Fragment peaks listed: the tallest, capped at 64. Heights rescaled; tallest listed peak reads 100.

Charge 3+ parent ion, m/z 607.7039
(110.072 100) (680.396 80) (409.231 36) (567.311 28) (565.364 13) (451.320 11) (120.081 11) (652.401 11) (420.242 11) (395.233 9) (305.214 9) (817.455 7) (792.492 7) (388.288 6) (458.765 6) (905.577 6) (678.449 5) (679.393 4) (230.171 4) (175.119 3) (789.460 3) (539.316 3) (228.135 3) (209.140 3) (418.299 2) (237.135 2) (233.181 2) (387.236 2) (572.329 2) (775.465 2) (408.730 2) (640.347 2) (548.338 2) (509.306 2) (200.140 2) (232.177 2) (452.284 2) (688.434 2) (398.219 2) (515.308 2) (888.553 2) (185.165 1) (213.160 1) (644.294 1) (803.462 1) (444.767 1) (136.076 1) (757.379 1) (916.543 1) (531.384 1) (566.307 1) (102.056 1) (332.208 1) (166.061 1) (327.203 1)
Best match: [TMTpro]-DFLHVLNLNK[TMTpro], 99%
Modified residues: a TMTpro tag on the N-terminus and a TMTpro tag on K10
Chemical formula: C72[13C]14H139N17[15N]4O21
Calculated mass: 1820.0805 Da
Mass error: +5.1 ppm
Intensity explained: 86%
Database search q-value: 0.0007
Source protein: Nuclear prelamin A recognition factor (Narf, Q9CYQ7)
Stretches of unproven order: none
Peak labels: 110.072 = H immonium, 120.081 = F immonium, 185.165 = int VL-CO, 200.140 = int LN-CO, 209.140 = int HV-CO, 213.160 = int VL, 228.135 = int LN, 237.135 = int HV, 305.214 = intact tag, 327.203 = int VLN, 398.219 = int FLH, 409.231 = b4++, 420.242 = b1+, 451.320 = y1+, 458.765 = b5++, 515.308 = b6++, 539.316 = a2+, 548.338 = y2-NH3+, 565.364 = y2+, 567.311 = b2+, 572.329 = b7++, 652.401 = a3+, 678.449 = y3+, 680.396 = b3+, 775.465 = y4-NH3+, 789.460 = a4+, 792.492 = y4+, 817.455 = b4+, 888.553 = y5-NH3+, 905.577 = y5+

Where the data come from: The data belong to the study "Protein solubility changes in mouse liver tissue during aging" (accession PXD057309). The sample was obtained from Mus musculus. Recorded for this sample: run type: fraction series; material: liver; fraction: 15. Protein digestion was performed with trypsin. Setup: Orbitrap Exploris 480, HCD.